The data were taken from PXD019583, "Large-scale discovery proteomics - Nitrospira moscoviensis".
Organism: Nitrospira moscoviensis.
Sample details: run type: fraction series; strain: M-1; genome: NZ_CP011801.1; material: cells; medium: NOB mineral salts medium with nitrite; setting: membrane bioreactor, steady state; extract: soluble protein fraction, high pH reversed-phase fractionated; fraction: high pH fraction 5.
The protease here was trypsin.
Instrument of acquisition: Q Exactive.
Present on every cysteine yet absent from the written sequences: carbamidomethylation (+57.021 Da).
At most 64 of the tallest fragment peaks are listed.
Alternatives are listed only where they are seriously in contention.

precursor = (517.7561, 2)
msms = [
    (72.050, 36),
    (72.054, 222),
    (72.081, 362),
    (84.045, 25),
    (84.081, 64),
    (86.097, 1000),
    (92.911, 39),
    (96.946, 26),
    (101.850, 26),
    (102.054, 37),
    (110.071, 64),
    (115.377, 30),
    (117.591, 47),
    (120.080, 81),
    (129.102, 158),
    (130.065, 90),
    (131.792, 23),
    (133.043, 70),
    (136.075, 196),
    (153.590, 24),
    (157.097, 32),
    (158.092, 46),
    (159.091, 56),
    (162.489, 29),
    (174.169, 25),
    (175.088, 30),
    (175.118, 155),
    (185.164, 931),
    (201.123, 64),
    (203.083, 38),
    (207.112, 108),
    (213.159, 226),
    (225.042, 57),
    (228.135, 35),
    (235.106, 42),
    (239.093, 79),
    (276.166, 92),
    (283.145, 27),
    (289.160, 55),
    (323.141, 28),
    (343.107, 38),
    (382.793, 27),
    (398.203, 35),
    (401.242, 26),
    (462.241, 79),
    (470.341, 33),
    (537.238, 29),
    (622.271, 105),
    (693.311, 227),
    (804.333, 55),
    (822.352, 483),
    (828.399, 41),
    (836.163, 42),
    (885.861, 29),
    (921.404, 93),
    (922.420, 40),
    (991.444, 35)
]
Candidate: LVEACWTR
Conf.: 99%
Next best: none in contention
PTMs: only the fixed ones | Molecular formula: C45H71N13O13S | Monoisotopic mass: 1033.5015 Da | Share of listed intensity explained: 63% | Source protein: PilZ domain-containing protein (NITMOv2_1712, A0A0K2GBZ4) | Protein positions: 90-97 | Species: Nitrospira moscoviensis | Order not shown by the fragments: L1-V2
Fragment matches: 72.081 imm(V), 84.045 imm(E-H2O), 86.097 imm(L/I), 102.054 imm(E), 133.043 imm(C(cam)), 158.092 y1-NH3, 159.091 imm(W), 175.118 y1, 185.164 a2, 213.159 b2, 276.166 y2, 462.241 y3, 622.271 y4, 693.311 y5, 822.352 y6